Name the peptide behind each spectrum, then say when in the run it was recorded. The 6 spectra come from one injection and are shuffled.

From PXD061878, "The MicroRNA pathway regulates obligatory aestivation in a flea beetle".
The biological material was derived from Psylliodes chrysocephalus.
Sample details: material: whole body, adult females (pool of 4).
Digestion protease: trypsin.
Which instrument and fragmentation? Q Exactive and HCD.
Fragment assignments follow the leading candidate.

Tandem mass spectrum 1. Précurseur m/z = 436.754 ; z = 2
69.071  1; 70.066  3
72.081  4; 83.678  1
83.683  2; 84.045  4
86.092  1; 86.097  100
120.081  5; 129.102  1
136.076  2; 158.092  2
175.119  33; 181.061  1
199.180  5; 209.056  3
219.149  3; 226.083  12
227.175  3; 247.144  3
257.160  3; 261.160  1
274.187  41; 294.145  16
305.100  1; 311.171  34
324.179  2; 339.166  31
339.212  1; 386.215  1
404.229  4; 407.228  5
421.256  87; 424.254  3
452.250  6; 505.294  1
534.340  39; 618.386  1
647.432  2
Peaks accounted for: 175.119 -> y1, 274.187 -> y2, 421.256 -> y3, 534.340 -> y4, 226.083 -> b2, 339.166 -> b3, 452.250 -> b4, 158.092 -> y1-NH3, 257.160 -> y2-NH3, 404.229 -> y3-NH3, 209.056 -> b2-NH3, 84.045 -> a1, 311.171 -> a3, 424.254 -> a4, 199.180 -> internal IL-CO, 219.149 -> internal FV-CO, 227.175 -> internal IL, 247.144 -> internal FV, 261.160 -> internal LF, 72.081 -> immonium V, 86.097 -> immonium L/I, 120.081 -> immonium F
Best hit: (-17.03)-QNILFVR
Estimated confidence: 0.98
RT (min): 65.0

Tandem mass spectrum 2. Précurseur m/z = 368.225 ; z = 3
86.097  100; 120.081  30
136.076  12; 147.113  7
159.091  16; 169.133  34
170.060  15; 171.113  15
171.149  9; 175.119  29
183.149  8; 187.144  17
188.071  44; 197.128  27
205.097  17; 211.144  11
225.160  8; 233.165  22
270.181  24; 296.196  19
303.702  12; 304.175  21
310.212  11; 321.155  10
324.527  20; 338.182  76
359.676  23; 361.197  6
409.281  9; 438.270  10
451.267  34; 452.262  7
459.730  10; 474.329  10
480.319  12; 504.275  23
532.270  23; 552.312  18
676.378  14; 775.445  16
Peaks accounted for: 175.119 -> y1, 338.182 -> y2, 451.267 -> y3, 552.312 -> y4, 211.144 -> b2, 310.212 -> b3, 409.281 -> b4, 480.319 -> b5, 321.155 -> y2-NH3, 676.378 -> y6-H2O, 775.445 -> y7-H2O, 183.149 -> a2, 169.133 -> internal PV-CO, 171.113 -> internal VA, 197.128 -> internal PV, 270.181 -> internal VVA, 296.196 -> internal PVV, 438.270 -> internal PVVAA, 86.097 -> immonium L/I, 136.076 -> immonium Y
Best hit: LPVVAATIYR
Estimated confidence: 0.99
RT (min): 42.3

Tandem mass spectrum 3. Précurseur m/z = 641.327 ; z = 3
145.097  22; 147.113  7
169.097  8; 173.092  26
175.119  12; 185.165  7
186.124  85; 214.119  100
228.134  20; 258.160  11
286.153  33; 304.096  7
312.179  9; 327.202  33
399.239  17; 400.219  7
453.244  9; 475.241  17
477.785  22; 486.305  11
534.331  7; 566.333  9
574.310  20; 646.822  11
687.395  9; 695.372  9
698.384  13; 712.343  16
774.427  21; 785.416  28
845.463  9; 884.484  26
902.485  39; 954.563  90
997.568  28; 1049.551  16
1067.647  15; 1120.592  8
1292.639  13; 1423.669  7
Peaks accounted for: 175.119 -> y1, 312.179 -> y2, 475.241 -> y3, 574.310 -> y4, 687.395 -> y5, 774.427 -> y6, 845.463 -> y7, 902.485 -> y8, 1049.551 -> y9, 1120.592 -> y10, 1292.639 -> y12, 646.822 -> y12++, 1423.669 -> y13, 712.343 -> y13++, 173.092 -> b2, 400.219 -> b4, 145.097 -> a2, 304.096 -> internal MGD, 327.202 -> internal INV
Best hit: TAINVMGDAFGASIVYHR
Estimated confidence: 0.99
RT (min): 56.5

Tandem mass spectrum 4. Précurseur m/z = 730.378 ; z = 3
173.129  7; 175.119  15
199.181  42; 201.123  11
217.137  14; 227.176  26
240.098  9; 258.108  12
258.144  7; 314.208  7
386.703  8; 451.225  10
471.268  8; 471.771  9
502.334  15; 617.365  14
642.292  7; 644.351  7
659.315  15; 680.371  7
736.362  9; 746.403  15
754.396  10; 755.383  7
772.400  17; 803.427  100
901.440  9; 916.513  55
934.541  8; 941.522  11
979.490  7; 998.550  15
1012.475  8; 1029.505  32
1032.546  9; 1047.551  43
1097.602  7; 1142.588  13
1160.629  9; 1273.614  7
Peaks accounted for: 175.119 -> y1, 502.334 -> y4, 617.365 -> y5, 746.403 -> y6, 803.427 -> y7, 916.513 -> y8, 1047.551 -> y9, 1160.629 -> y10, 659.315 -> b6, 772.400 -> b7, 901.440 -> b8, 1029.505 -> b9, 1142.588 -> b10, 1273.614 -> b11, 642.292 -> b6-NH3, 754.396 -> b7-H2O, 755.383 -> b7-NH3, 1012.475 -> b9-NH3, 199.181 -> internal LI-CO, 227.176 -> internal LI, 240.098 -> internal EQ-H2O, 258.108 -> internal EQ
Best hit: LGTC(+57.02)NLIEQIMIGEDTLLR
Estimated confidence: 0.90
RT (min): 85.2

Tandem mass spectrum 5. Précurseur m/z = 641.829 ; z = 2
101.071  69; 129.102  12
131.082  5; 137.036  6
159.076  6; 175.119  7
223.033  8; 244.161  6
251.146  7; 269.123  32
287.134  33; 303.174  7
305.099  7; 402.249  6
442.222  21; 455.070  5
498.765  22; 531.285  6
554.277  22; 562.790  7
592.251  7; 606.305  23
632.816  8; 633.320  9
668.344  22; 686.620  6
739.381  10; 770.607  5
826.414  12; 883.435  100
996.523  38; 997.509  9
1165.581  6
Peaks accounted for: 175.119 -> y1, 303.174 -> y2, 402.249 -> y3, 531.285 -> y4, 668.344 -> y5, 739.381 -> y6, 826.414 -> y7, 883.435 -> y8, 442.222 -> y8++, 996.523 -> y9, 498.765 -> y9++, 562.790 -> y10++, 606.305 -> y11++, 159.076 -> b2, 287.134 -> b3, 554.277 -> y10-NH3++, 269.123 -> b3-H2O, 131.082 -> a2, 632.816 -> precursor-H2O++, 633.320 -> precursor-NH3++, 101.071 -> immonium Q
Best hit: ASQLGSAHEVQR
Estimated confidence: 0.99
RT (min): 14.7

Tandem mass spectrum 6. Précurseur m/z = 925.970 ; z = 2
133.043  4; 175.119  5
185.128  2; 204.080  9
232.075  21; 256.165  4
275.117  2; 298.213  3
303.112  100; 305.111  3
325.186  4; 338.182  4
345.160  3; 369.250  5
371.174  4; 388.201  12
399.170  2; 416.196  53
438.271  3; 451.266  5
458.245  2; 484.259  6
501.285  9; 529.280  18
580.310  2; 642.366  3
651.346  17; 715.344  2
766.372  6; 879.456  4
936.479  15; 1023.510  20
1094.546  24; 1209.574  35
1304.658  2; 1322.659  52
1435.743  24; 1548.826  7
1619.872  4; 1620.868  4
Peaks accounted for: 175.119 -> y1, 338.182 -> y2, 451.266 -> y3, 580.310 -> y4, 651.346 -> y5, 766.372 -> y6, 879.456 -> y7, 936.479 -> y8, 1023.510 -> y9, 1094.546 -> y10, 1209.574 -> y11, 1322.659 -> y12, 1435.743 -> y13, 1548.826 -> y14, 1619.872 -> y15, 232.075 -> b2, 303.112 -> b3, 416.196 -> b4, 529.280 -> b5, 642.366 -> b6, 1304.658 -> y12-H2O, 133.043 -> a1, 204.080 -> a2, 275.117 -> a3, 388.201 -> a4, 501.285 -> a5, 185.128 -> internal AL, 256.165 -> internal AAL, 298.213 -> internal ALI, 369.250 -> internal AALI, 1620.868 -> y15 iso1
Best hit: C(+57.02)AALILDASGLDAELYR
Estimated confidence: 0.99
RT (min): 73.1